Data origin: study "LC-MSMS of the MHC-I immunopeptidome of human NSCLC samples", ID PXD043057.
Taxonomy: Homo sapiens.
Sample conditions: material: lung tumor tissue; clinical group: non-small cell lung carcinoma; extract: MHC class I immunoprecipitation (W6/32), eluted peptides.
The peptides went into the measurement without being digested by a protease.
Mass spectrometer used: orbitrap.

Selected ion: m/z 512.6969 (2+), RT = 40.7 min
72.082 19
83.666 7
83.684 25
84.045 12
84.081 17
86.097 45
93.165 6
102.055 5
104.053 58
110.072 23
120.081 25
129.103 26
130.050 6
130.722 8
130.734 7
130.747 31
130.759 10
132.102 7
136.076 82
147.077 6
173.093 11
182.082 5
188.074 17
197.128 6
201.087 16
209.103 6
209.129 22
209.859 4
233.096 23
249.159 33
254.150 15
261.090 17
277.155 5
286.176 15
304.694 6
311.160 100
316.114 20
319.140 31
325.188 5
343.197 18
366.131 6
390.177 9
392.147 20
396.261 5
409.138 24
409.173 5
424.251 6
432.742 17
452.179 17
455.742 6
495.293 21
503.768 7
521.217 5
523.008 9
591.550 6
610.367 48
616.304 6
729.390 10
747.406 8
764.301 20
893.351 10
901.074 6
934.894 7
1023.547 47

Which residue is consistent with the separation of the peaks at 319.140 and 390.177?
The observed gap, 71.037, agrees with the residue mass of alanine (A), 71.037.

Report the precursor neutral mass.
(m/z − 1.00728) × 2 = 1023.379 Da.

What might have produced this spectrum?
1) MENEMAHY	confident

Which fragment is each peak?
84.045: Imm-E-H2O; 102.055: Imm-E; 104.053: Imm-M; 110.072: Imm-H; 136.076: Imm-Y; 182.082: y1; 233.096: a2; 261.090: b2; 319.140: y2; 390.177: y3; 521.217: y4; 764.301: y6; 893.351: y7

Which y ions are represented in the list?
y1, y2, y3, y4, y6 and y7.

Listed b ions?
b2.

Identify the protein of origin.
Glycine--tRNA ligase (GARS1, P41250), residues 433 to 440.

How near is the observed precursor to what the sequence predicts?
Calculation gives m/z 512.6968, hence an error of +0.2 ppm.